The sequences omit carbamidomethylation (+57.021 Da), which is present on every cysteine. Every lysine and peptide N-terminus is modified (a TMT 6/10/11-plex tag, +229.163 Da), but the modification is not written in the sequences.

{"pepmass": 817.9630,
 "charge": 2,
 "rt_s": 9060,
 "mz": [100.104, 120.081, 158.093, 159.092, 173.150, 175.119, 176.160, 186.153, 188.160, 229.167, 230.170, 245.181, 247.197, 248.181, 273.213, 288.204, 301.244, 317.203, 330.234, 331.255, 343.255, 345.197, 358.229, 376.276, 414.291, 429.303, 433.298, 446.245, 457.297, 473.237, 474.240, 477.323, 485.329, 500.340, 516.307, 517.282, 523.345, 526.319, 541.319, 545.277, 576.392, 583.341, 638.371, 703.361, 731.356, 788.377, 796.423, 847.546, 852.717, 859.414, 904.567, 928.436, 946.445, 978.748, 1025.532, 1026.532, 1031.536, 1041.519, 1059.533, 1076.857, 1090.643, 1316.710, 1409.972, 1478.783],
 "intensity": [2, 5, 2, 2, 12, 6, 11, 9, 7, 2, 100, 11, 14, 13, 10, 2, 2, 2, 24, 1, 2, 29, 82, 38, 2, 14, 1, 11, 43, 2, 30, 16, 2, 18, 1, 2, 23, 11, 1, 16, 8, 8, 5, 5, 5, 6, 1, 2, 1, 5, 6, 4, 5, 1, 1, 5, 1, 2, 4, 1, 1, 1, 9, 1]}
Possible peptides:
1) DEAWGASLVTK, probability 0.99
Modifications: only the fixed ones
Calculated mass: 1633.9081 Da
Backbone bonds with an ion: 10 of 10
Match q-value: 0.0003
Source protein: NAD(P) transhydrogenase, mitochondrial (EHUX00137_LOCUS26172, A0A7S3STK5)
Protein positions: 97-107
Protein's organism: Emiliania huxleyi
Observed mass: 1633.911 Da
Interpreted peaks: 159.092 [immonium W] | 230.170 [intact tag] | 317.203 [a1] | 345.197 [b1] | 376.276 [y1] | 446.245 [a2] | 474.240 [b2] | 477.323 [y2] | 517.282 [a3] | 545.277 [b3] | 576.392 [y3] | 703.361 [a4] | 731.356 [b4] | 788.377 [b5] | 847.546 [y6] | 859.414 [b6] | 904.567 [y7] | 928.436 [b7-H2O] | 946.445 [b7] | 1031.536 [a8] | 1041.519 [b8-H2O] | 1059.533 [b8] | 1090.643 [y8]

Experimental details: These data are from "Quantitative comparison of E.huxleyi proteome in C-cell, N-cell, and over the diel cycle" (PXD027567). Taxon: Emiliania huxleyi. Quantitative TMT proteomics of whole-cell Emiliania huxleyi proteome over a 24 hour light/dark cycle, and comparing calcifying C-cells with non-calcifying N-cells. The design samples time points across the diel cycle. The digesting enzyme was trypsin. These are HCD spectra acquired on Q Exactive HF.